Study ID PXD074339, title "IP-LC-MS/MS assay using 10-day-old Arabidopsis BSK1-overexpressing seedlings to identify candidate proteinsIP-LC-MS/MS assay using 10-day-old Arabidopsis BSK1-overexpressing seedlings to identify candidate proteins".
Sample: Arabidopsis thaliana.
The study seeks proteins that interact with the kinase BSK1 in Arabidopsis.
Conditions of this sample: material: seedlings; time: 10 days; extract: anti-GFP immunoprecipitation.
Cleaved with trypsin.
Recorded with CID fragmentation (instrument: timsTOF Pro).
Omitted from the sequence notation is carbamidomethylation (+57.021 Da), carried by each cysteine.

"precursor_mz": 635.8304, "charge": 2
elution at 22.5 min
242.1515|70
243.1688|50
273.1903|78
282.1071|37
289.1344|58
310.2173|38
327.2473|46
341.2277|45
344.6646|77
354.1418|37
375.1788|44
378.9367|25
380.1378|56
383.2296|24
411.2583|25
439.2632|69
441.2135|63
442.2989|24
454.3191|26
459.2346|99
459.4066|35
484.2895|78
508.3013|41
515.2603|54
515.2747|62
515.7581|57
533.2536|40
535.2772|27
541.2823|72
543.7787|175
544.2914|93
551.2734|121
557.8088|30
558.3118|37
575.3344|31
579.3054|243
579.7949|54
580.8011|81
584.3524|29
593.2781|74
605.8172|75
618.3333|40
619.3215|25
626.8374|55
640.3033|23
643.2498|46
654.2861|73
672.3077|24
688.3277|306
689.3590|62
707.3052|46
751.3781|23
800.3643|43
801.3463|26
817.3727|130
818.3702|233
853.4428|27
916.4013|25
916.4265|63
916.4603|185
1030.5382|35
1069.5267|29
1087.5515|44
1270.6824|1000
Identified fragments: y5 551.27; y6 +H 688.33; y6++ 344.66; y7 +E 817.37; y8 +V 916.43; y9++ +L 515.26; y10++ +G 543.78; y11++ +A 579.31; b3 +LAG 242.15; y2-NH3 289.13; y5-H2O 533.25; y10-NH3 1069.53; p-H2O++ 626.84; internal EHS 354.14; y9++ isotope 515.76
Putative peptide: LAGLVEHSGTMR
Confidence: strong
Runners-up: nothing close
Chemical formula: C53H91N17O17S
Backbone bonds with an ion: 7 of 11
Precursor neutral mass: 1269.646 Da
Residues whose order the peaks leave open: S8-R12